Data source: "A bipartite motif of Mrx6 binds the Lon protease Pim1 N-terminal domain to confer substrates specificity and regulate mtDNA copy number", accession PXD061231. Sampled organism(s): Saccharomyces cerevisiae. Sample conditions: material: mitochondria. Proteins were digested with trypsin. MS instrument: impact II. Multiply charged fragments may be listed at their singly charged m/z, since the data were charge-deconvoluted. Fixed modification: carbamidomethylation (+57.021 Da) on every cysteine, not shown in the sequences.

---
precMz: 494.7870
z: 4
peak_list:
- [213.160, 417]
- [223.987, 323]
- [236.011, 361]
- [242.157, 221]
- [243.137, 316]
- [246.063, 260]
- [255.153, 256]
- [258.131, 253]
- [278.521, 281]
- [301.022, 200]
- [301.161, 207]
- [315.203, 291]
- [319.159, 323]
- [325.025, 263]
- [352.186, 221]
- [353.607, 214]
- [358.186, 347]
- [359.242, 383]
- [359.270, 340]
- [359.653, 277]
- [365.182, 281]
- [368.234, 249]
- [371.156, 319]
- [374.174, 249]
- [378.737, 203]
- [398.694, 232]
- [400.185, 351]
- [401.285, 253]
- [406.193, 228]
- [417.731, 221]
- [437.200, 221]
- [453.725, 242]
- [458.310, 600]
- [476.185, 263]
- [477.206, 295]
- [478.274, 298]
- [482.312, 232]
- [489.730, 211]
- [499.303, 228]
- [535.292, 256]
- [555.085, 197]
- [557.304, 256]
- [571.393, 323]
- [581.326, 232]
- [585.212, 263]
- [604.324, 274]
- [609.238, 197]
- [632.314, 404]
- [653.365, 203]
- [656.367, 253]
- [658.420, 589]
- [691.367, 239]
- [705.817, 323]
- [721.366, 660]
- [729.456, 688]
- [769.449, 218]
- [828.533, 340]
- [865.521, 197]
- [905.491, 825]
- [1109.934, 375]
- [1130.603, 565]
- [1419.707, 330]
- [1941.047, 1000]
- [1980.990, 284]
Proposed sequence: RYATASAIAATAVASLVLAR
Reliability: 90%
Alternatives: none in contention
Formula: C87H150N26O26 | Matched intensity: 28% | Backbone bonds with an ion: 9 of 19 | Residues whose order the peaks leave open: R1-A7, A10-A12, L18-R20
Peak assignments:
352.186	b7-H2O 2+
359.242	y3
417.731	b8 2+
458.310	y4
571.393	y5
632.314	b6-H2O
658.420	y6
721.366	b7
729.456	y7
828.533	y8
905.491	b9
1130.603	b12-H2O